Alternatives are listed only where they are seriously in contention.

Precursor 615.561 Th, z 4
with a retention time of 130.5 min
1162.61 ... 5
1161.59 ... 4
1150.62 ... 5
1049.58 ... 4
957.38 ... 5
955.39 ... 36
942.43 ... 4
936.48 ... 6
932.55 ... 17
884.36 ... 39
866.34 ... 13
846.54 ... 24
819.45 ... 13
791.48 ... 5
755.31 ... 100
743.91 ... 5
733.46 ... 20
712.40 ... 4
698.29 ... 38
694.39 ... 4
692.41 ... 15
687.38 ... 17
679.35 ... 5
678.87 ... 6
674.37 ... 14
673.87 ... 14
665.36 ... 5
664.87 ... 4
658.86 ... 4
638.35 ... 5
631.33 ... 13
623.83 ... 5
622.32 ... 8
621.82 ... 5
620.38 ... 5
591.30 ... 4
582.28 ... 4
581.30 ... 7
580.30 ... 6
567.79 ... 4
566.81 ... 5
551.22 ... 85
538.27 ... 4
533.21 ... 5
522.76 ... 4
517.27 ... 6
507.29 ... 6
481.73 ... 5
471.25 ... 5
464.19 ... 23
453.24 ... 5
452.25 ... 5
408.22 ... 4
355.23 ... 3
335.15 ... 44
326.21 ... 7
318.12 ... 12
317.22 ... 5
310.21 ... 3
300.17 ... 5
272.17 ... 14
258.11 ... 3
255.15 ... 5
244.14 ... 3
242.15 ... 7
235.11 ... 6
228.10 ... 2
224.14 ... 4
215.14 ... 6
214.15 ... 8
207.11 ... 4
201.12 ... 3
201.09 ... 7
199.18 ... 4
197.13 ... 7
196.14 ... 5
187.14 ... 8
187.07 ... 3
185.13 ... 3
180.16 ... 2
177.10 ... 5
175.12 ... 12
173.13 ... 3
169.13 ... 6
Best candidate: QLLDEHKDVVTLLAEGFSEC[Carbamidomethyl]R (99%)
Modifications: carbamidomethylation on C20
Theoretical neutral mass: 2458.2162 Da
Share of listed intensity explained: 62%
Backbone bonds with an ion: 10 of 20
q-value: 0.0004
Residues the ladder does not order: Q1-L2, D4-L13
Peak annotations: 173.13 int(VT-CO), 175.12 y_1+, 185.13 int(LA), 187.07 int(EG), 187.14 int(TL-CO), 197.13 int(TL-H2O), 201.09 int(AE), 201.12 int(VT), 207.11 int(FS-CO), 214.15 a_2+, 215.14 int(TL), 224.14 b_2-H2O+, 235.11 int(FS), 242.15 b_2+, 258.11 int(AEG), 318.12 y_2-NH3+, 335.15 y_2+, 355.23 b_3+, 452.25 b_4-H2O+, 464.19 y_3+, 481.73 b_8-NH3++, 533.21 y_4-H2O+, 551.22 y_4+, 580.30 b_10-H2O++, 581.30 b_5-H2O+, 631.33 b_11-NH3++, 687.38 b_12-H2O++, 698.29 y_5+, 743.91 b_13-H2O++, 755.31 y_6+, 866.34 y_7-H2O+, 884.36 y_7+, 955.39 y_8+

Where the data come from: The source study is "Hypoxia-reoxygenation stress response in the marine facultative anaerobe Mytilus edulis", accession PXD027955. The analysed material came from Mytilus edulis. Sample details: material: digestive gland mitochondria; extract: phosphoprotein enrichment; treatment: hypoxia-reoxygenation (10 min anoxia, 15 min reoxygenation). Digestion of the proteins employed trypsin. Mass spectrometer used: Q Exactive.